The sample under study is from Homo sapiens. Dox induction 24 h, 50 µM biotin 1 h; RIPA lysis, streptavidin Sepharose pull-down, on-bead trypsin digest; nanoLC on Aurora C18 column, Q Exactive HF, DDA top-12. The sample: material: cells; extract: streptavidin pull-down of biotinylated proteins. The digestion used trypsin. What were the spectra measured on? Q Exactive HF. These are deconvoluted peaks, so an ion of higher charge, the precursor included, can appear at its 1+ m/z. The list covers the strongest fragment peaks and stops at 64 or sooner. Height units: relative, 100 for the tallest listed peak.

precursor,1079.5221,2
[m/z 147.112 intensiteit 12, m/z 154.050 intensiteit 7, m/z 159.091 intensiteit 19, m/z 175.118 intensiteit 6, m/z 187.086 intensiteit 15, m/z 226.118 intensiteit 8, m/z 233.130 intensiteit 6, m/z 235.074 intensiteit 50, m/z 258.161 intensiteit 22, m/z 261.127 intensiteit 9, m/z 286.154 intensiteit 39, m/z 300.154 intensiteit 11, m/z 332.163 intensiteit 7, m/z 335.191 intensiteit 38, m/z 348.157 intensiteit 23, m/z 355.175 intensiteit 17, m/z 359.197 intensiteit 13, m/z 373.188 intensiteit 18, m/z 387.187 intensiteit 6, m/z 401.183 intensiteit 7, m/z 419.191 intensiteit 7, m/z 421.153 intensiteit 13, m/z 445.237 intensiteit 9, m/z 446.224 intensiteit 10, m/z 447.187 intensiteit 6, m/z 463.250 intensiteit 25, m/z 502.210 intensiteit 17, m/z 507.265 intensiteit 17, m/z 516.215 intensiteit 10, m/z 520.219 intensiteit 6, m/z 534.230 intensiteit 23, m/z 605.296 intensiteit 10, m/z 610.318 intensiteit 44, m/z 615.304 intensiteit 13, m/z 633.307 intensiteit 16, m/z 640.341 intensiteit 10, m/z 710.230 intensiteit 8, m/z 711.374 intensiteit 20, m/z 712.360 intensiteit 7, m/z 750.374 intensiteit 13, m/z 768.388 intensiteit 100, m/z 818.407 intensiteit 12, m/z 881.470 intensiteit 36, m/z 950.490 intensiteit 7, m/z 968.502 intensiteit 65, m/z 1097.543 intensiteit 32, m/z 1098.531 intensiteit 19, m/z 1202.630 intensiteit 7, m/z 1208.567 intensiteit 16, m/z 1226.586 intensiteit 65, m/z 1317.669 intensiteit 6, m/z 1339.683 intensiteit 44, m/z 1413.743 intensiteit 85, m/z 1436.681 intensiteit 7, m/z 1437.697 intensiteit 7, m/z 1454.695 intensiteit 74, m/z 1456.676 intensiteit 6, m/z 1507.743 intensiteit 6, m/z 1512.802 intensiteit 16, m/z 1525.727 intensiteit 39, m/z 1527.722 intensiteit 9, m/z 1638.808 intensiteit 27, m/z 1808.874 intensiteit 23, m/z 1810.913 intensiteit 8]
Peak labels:
147.112 → y1
159.091 → Imm-W
233.130 → internal M[+15.9949]L-CO
235.074 → internal SM[+15.9949]
258.161 → a2
261.127 → internal M[+15.9949]L
286.154 → b2
300.154 → internal LAD
332.163 → internal M[+15.9949]LA
335.191 → y3
348.157 → internal SM[+15.9949]L
355.175 → b3-H2O
373.188 → b3
387.187 → internal ESLG
421.153 → internal WSM[+15.9949]
445.237 → y4-H2O
446.224 → y4-NH3
447.187 → internal M[+15.9949]LAD
463.250 → y4
502.210 → b4-H2O
520.219 → b4
610.318 → y5
633.307 → b5
640.341 → b6-CH4SO
750.374 → y7-H2O
768.388 → y7
881.470 → y8
950.490 → y9-H2O
968.502 → y9
1097.543 → y10
1208.567 → y11-H2O
1226.586 → y11
1436.681 → y13-H2O
1454.695 → y13
1525.727 → y14
1638.808 → y15
Proposed sequence: VWSM[+15.9949]LADLEESLGTFQSTK (prob. 0.99)
Modifications: oxidation on M4; Elemental formula: C95H148N22O33S; Precursor error: -0.2 ppm; Source protein: Pre-mRNA-splicing factor SYF1 (XAB2, Q9HCS7); Residues: 486-504; Organism: Homo sapiens; Measured neutral mass: 2157.030 Da; Stretches of unproven order: V1-W2, D7-L8, G13-T14, S17-T18